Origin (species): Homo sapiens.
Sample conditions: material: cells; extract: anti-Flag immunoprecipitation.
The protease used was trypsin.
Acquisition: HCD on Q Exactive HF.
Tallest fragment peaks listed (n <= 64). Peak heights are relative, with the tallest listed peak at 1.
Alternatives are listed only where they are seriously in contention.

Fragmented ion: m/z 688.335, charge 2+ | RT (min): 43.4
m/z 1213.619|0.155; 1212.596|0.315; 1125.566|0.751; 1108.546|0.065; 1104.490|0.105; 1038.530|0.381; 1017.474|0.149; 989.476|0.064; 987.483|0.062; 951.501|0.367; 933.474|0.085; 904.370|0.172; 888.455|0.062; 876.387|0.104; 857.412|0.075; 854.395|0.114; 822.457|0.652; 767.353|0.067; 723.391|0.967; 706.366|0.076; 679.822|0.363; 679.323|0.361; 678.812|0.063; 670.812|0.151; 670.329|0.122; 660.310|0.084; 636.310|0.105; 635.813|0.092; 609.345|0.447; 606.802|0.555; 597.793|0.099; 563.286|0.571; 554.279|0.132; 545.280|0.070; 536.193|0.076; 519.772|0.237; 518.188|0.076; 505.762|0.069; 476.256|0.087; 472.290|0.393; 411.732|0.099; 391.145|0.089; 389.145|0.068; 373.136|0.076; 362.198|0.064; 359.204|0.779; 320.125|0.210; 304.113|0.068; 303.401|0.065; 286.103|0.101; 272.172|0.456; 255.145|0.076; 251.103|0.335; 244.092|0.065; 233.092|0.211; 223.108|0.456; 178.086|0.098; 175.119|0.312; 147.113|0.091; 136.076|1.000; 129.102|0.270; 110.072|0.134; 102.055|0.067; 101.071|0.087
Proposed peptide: YSSSEVNHLSPR
Confidence: 99%
Next best: none
Modified residues: none | Formula: C58H90N18O21 | Theoretical neutral mass: 1374.6528 Da | Cleavages seen: 11 of 11 | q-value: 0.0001 | Protein: Discoidin, CUB and LCCL domain-containing protein 2 (DCBLD2, Q96PD2) | Organism: Homo sapiens | Precursor neutral mass: 1374.655 Da | Stretches of unproven order: none
Marked peaks: immonium E (102.055); immonium H (110.072); immonium Y (136.076); y1 (175.119); a2 (223.108); b2-H2O (233.092); b2 (251.103); y2-NH3 (255.145); y2 (272.172); internal SSE-H2O (286.103); internal SSE (304.113); b3-H2O (320.125); y3 (359.204); y6(2+) (362.198); internal SSSE (391.145); y7(2+) (411.732); y4 (472.290); y8(2+) (476.256); y9(2+) (519.772); b5-H2O (536.193); y10-H2O(2+) (554.279); y10(2+) (563.286); y11-H2O(2+) (597.793); y11(2+) (606.802); y5 (609.345); p-H2O(2+) (679.323); p-NH3(2+) (679.822); y6-NH3 (706.366); y6 (723.391); y7 (822.457); a8 (876.387); b8 (904.370); y8 (951.501); a9 (989.476); b9 (1017.474); y9 (1038.530); b10 (1104.490); y10-NH3 (1108.546); y10 (1125.566); y11 (1212.596)